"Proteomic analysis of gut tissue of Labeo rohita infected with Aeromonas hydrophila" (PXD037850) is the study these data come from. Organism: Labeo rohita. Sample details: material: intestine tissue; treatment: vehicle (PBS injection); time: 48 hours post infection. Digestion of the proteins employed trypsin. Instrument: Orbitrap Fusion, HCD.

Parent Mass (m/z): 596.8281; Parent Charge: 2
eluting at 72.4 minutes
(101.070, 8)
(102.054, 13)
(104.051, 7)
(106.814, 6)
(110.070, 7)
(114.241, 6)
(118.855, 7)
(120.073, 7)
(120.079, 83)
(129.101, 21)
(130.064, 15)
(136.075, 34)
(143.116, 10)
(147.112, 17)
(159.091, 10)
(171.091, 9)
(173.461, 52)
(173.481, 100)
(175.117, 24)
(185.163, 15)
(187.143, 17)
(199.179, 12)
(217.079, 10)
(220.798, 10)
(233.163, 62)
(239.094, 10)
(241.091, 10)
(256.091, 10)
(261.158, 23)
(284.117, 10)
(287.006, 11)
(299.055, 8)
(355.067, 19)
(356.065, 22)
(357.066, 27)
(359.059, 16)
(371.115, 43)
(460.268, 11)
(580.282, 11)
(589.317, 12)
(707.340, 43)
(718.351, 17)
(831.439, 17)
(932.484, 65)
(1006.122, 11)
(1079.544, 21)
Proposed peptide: IFTLEEAIEK
Confidence in the match: very strong
Modifications: none
Chemical formula: C55H89N11O18
Calculated mass: 1191.6387 Da
Matched intensity: 37%
Bond coverage: 7 of 9
Order not shown by the fragments: A7-E9
Explained peaks:
- 102.054: immonium E
- 120.079: immonium F
- 129.101: y1-H2O
- 147.112: y1
- 233.163: a2
- 261.158: b2
- 460.268: y4
- 589.317: y5
- 718.351: y6
- 831.439: y7
- 932.484: y8
- 1079.544: y9